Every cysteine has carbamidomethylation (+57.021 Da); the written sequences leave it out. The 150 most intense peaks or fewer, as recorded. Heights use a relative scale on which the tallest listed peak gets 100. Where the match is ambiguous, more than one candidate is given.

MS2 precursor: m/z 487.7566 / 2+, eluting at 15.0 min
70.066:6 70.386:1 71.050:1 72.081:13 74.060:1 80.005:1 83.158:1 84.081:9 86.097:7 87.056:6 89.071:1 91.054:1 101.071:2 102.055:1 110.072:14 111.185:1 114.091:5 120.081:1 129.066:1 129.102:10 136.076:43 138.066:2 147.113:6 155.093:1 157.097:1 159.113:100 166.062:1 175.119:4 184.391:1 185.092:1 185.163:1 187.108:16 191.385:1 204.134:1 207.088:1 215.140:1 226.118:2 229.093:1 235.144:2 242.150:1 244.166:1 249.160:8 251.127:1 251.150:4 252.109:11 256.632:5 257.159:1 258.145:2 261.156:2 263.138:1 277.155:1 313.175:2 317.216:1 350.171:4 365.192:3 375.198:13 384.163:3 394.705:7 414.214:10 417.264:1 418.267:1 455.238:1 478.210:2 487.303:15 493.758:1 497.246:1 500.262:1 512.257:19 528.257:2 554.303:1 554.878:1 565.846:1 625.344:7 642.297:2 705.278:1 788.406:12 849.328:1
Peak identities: 147.11 = y1, 261.16 = y2, 375.20 = y3, 512.26 = y4, 256.63 = y4²⁺, 625.34 = y5, 313.18 = y5²⁺, 788.41 = y6, 394.71 = y6²⁺, 187.11 = b2, 350.17 = b3, 129.10 = y1-H2O, 159.11 = a2, 229.09 = int. NN, 235.14 = int. VY-CO, 249.16 = int. YL-CO, 251.15 = int. LH, 252.11 = int. HN, 263.14 = int. VY, 277.16 = int. YL, 365.19 = int. LHN, 414.21 = int. YLH, 528.26 = int. YLHN, 72.08 = imm. V, 84.08 = imm. K-NH3, 86.10 = imm. L/I, 87.06 = imm. N, 110.07 = imm. H, 136.08 = imm. Y
Interpretation: SVYLHNNK
Conf.: secure, 99%
Mods: none | Mass error: +0.5 ppm | Precursor neutral mass: 973.499 Da | Order not shown by the fragments: S1-V2

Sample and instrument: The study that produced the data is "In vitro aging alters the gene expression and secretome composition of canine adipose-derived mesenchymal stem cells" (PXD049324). The sample comes from Canis lupus familiaris. Recorded for this sample: strain: adipose-derived mesenchymal stem cells; material: secretome (conditioned culture medium); health: healthy donor; medium: serum-free DMEM low glucose, 48 h; extract: TCA/deoxycholate protein precipitation, trypsin digest. Enzymatic digestion was performed using trypsin. The spectra were recorded on Q Exactive Plus.